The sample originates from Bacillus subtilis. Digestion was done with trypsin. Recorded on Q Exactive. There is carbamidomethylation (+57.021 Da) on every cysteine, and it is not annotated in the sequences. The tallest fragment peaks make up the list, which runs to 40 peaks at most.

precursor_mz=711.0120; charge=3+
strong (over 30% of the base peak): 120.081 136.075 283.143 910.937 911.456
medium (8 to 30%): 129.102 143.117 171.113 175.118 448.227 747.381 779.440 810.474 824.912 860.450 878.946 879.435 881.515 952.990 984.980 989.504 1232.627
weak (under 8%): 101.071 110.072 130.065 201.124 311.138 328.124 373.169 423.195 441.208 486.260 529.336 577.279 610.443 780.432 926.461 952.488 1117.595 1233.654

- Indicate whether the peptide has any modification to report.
  Yes (oxidation on M6).

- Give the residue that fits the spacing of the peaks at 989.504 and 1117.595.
  Measured gap 128.091 versus residue mass 128.095: a match to lysine (K).

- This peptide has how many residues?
  18 residues long.

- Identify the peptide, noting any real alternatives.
  YFGDGM(+15.99)VIDKEIGLEWSR, probability 99%

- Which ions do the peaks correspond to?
  120.081: immonium F; 136.075: immonium Y; 143.117: int IG-CO; 171.113: int IG; 175.118: y1; 283.143: a2; 311.138: b2; 373.169: int DKE; 448.227: y3; 486.260: y8-H2O(2+); 577.279: y4; 747.381: y6; 824.912: y14(2+); 860.450: y7; 878.946: y16-CH4SO(2+); 910.937: y16(2+); 989.504: y8; 1117.595: y9; 1232.627: y10

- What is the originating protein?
  Oligopeptidase PepF (pepF, O31605), residues 562 to 579.

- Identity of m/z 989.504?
  m/z 989.504 represents y8, namely the last 8 residues (EIGLEWSR), charge 1+.

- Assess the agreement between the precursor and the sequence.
  m/z calculated: 711.0103. Resulting error: +2.3 ppm.

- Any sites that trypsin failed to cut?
  Yes, 1: after K10.